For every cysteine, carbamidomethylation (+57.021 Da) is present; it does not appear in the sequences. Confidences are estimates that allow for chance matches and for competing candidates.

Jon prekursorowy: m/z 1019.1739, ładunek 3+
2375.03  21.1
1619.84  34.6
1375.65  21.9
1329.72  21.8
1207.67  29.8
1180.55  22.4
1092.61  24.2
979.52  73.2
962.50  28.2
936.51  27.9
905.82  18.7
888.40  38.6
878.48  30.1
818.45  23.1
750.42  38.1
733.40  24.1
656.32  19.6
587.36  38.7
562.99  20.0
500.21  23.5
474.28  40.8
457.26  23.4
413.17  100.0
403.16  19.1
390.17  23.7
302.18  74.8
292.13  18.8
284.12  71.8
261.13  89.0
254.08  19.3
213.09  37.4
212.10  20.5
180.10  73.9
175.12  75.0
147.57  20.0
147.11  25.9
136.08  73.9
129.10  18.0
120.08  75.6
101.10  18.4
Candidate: LM[Oxidation]LEEQQYQLTPDAESALTQYIQK[Carbamyl]R (uncertain, 40%)
Neutral mass: 3054.500 Da
Peaks accounted for: 136.08 Imm-Y, 175.12 y1, 213.09 int(PD), 261.13 b2, 284.12 int(PDA), 292.13 int(QY), 390.17 int(M[Oxidation]LE), 413.17 int(PDAE), 457.26 y3-NH3, 474.28 y3, 587.36 y4, 733.40 y5-NH3, 750.42 y5, 878.48 y6, 888.40 b7, 962.50 y7-NH3, 979.52 y7, 1092.61 y8, 1375.65 b11-H2O

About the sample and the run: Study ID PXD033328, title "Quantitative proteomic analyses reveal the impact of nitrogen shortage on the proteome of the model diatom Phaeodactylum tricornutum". Source species: Phaeodactylum tricornutum. Recorded for this sample: strain: Pt1 CCMP2561; material: cells; time: 7 days. The proteins underwent trypsin digestion. Acquisition details: instrument Q Exactive HF, fragmentation HCD.